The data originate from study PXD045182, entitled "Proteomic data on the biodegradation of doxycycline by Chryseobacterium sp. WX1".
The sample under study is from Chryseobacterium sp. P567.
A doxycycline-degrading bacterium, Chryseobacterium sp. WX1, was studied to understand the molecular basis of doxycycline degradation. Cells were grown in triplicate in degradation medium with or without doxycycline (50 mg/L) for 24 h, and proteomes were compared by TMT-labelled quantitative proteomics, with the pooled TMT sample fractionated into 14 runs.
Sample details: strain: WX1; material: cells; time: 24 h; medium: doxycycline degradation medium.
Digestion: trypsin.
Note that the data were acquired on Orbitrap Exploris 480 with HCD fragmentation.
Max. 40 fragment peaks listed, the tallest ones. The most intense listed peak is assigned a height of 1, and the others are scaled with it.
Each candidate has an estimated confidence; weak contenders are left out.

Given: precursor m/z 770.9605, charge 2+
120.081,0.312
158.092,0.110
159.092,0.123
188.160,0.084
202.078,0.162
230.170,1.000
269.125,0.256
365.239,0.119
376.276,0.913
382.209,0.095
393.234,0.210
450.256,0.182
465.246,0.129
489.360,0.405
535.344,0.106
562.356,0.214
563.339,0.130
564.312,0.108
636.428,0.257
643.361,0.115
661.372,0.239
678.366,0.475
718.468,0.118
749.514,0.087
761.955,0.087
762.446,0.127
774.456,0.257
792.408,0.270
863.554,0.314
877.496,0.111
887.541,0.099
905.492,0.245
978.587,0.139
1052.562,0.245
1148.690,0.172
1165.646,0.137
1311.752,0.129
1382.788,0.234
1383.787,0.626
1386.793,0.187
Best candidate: (tmt)-YGIDNLFLK(tmt) (confidence 99%)
Modified residues: a TMT 6/10/11-plex tag on the N-terminus and a TMT 6/10/11-plex tag on K9 | Calculated mass: 1539.9067 Da | Share of listed intensity explained: 65% | Backbone bonds with an ion: 8 of 8 | Source protein: Riboflavin biosynthesis protein (EU348_11325, A0A411DMY9) | Position in protein: 83-91 | Order not fixed by the main ion series: none
Peak assignments:
- cleaved tag, 230.17
- y(1), 376.28
- b(4), 678.37
- y(2), 489.36
- y(5), 863.55
- imm. F, 120.08
- b(5), 792.41
- y(3), 636.43
- b(6), 905.49
- b(7), 1052.56
- b(1), 393.23
- b(2), 450.26
- y(8), 1148.69
- y(6), 978.59
- b(8), 1165.65
- b(3), 563.34
- prec-NH3^2, 762.45
- a(1), 365.24
- a(6), 877.50
- a(3), 535.34
- prec-H2O^2, 761.96
- y(4), 749.51